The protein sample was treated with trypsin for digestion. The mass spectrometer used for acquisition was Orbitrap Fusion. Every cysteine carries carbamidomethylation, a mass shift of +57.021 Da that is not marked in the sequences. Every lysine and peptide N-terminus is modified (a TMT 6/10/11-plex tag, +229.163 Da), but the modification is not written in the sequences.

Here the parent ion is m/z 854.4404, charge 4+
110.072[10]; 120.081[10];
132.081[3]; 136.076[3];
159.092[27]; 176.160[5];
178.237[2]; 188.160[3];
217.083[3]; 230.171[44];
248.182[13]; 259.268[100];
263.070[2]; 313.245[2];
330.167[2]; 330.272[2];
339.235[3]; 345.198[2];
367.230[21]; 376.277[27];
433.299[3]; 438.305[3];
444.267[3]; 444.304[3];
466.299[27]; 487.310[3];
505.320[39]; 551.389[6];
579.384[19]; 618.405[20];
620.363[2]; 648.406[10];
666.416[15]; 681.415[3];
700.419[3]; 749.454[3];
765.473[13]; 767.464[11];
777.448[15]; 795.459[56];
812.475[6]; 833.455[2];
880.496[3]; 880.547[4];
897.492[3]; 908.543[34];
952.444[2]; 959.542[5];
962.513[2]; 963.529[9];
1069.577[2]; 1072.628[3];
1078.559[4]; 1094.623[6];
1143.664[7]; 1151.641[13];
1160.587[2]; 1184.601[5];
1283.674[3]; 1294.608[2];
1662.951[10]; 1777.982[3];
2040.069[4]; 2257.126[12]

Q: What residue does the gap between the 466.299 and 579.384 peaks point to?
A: Gap 113.085: leucine or isoleucine (L/I), residue mass 113.084.

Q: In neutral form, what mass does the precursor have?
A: Evaluating 4 × (m/z − 1.00728) gives 3413.732 Da.

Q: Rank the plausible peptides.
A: HVISELWGCDFDKLNDM(ox)DFIEK - high

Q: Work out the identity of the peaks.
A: [(110.072, "H immonium"), (120.081, "F immonium"), (159.092, "W immonium"), (217.083, "SE internal"), (230.171, "tag ion"), (263.070, "DM(ox) internal"), (330.167, "ISE internal"), (339.235, "a1"), (367.230, "b1"), (376.277, "y1"), (438.305, "a2"), (466.299, "b2"), (487.310, "y2-H2O"), (505.320, "y2"), (551.389, "a3"), (579.384, "b3"), (618.405, "y3"), (620.363, "FDK internal"), (648.406, "b4-H2O"), (666.416, "b4"), (700.419, "DKLN internal"), (765.473, "y4"), (767.464, "a5"), (777.448, "b5-H2O"), (795.459, "b5"), (880.496, "y5"), (880.547, "a6"), (908.543, "b6"), (1078.559, "y7-CH4SO"), (1094.623, "b7"), (1151.641, "b8"), (1662.951, "y10-CH4SO"), (1777.982, "y11-CH4SO"), (2040.069, "y13-CH4SO"), (2257.126, "y15-CH4SO")]
Likely also present: DVPTIGFLAHVDTATDFTGK/3 at m/z 855.13, with y2 433.299, b2 444.267, y4 681.415, b6 812.475, y6 897.492, b7 959.542, y8 1069.577, b8 1072.628, b9 1143.664, y9 1184.601, y10 1283.674